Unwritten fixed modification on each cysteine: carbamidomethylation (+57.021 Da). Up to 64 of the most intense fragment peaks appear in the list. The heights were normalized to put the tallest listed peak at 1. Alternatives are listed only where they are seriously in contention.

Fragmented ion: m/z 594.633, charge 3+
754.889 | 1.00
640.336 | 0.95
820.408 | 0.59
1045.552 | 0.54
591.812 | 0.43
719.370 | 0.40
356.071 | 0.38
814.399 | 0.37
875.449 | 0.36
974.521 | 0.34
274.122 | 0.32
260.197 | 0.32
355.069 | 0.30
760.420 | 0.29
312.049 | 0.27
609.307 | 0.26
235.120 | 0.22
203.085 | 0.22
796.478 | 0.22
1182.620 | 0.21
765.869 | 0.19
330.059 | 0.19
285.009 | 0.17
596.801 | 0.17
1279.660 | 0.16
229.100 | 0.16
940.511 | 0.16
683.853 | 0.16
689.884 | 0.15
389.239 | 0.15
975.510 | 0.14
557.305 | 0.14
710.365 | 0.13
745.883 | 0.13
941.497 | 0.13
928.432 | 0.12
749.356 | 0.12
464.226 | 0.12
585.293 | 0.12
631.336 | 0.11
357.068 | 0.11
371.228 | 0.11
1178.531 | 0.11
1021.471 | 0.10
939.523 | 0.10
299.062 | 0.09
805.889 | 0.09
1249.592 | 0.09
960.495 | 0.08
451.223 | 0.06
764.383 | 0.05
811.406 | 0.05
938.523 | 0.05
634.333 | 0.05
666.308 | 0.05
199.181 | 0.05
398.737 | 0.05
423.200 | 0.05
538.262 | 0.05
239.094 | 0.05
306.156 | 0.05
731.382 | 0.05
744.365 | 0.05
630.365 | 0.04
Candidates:
1. AAMAASPHAVDGNTVELK	firm
PTMs: none
Intensity explained: 58%
Cleavages seen: 12 of 17
Taxon: Homo sapiens
Order not shown by the fragments: G12-V15, L17-K18
Fragment assignments: internal AM (203.085); internal PH (235.120); y2 (260.197); b3 (274.122); internal PHA (306.156); y3-H2O (371.228); y3 (389.239); internal HAVD (423.200); y11++ (591.812); y12-H2O++ (631.336); y12++ (640.336); y13++ (683.853); y14-H2O++ (710.365); y14++ (719.370); y15-H2O++ (745.883); y15++ (754.889); y7 (760.420); y16-H2O++ (811.406); y16++ (820.408); y8 (875.449); y9 (974.521); y10 (1045.552); y11 (1182.620); y12 (1279.660)

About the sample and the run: The sample under study is from Homo sapiens. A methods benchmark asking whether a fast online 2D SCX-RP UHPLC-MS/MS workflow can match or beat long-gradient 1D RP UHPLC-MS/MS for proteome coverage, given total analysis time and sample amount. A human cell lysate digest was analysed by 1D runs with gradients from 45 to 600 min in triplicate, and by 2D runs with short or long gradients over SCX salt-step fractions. Precursor fragmentation: HCD.